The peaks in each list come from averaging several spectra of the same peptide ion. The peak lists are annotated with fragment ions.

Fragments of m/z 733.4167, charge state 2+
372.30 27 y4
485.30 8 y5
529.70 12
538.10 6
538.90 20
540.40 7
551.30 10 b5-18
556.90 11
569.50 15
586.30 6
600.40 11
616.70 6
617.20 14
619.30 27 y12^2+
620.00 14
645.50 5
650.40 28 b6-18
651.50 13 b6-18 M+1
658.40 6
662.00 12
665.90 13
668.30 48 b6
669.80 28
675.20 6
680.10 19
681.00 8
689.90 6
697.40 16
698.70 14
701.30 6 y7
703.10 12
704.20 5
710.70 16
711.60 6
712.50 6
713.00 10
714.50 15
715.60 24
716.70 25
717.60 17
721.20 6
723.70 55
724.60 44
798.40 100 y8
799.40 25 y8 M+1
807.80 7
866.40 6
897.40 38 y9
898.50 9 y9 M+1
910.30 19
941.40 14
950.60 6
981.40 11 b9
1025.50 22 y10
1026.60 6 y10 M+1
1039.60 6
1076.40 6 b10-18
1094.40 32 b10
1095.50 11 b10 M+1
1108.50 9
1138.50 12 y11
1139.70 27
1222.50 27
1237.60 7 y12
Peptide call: EVVLQVPSELPAGK
Est. probability: 99%
Modified residues: none
Chemical formula: C66H112N16O21
Calculated mass: 1464.8188 Da
Share of listed intensity explained: 42%
Backbone bonds with an ion: 8 of 13

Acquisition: The sample under study is from Rattus norvegicus. Peptides were fragmented with CID. Fragment masses are of low resolution, good to about 0.5 m/z.